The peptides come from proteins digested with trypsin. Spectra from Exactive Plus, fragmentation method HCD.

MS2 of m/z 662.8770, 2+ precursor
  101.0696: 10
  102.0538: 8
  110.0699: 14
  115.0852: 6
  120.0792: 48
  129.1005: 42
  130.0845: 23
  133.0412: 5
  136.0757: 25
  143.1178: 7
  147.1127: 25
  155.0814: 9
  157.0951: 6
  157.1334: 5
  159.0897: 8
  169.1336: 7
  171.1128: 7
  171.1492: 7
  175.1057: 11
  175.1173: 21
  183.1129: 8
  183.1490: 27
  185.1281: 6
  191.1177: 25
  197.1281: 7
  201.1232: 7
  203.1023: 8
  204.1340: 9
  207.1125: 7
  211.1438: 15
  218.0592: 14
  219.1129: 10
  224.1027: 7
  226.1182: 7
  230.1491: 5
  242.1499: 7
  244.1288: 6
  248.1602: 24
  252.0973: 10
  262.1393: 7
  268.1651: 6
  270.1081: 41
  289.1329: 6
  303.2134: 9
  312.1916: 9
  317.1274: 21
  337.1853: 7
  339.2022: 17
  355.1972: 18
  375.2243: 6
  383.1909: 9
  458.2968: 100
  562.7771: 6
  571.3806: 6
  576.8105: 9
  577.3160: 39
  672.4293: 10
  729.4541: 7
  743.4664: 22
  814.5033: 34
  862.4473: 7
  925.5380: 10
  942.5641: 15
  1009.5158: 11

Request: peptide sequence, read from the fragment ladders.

The 2+ precursor at m/z 662.8770 corresponds to a neutral mass of 1323.739 Da.

We read the y series from the C-terminus, starting from water plus a proton (19.018):
y1 147.1127: +128.0949 = K
y2 248.1602: +101.0475 = T
y4 458.2968: +210.1366 = perhaps L/I + P (order unknown)
y5 571.3806: +113.0838 = L/I
y6 672.4293: +101.0487 = T
y7 743.4664: +71.0371 = A
y8 814.5033: +71.0369 = A
y9 942.5641: +128.0608 = Q
Last y -> MH+ (whole peptide): 382.18 = a gap, left open

b series, N-terminal residue first, counted from a proton (1.007):
b? 270.1081: +269.1008 = a gap, left open
b? 383.1909: +113.0828 = L/I

These singly charged ions give only part of the sequence: [269.1008 Da]LQAATL[210.1366 Da]TK. L stands for leucine or isoleucine, which have the same mass.

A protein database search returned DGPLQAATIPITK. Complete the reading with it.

The gap of 269.1008 is DGP, calculated 269.101.
The gap of 210.1366 is PI, calculated 210.137.
Calculated mass 1323.740 Da; observed 1323.739 Da.

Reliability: confident, 99%
Fragment ions:
imm(Q)	101.0696
y1-H2O	129.1005
y1-NH3	130.0845
y1	147.1127
internal AAT-H2O	226.1182
y2-H2O	230.1491
internal AAT	244.1288
y2	248.1602
b3-H2O	252.0973
internal GPL	268.1651
b3	270.1081
internal TIP	312.1916
internal PLQ	339.2022
a4	355.1972
b4	383.1909
y4	458.2968
y5	571.3806
y6	672.4293
y7	743.4664
y8	814.5033
y9-NH3	925.5380
y9	942.5641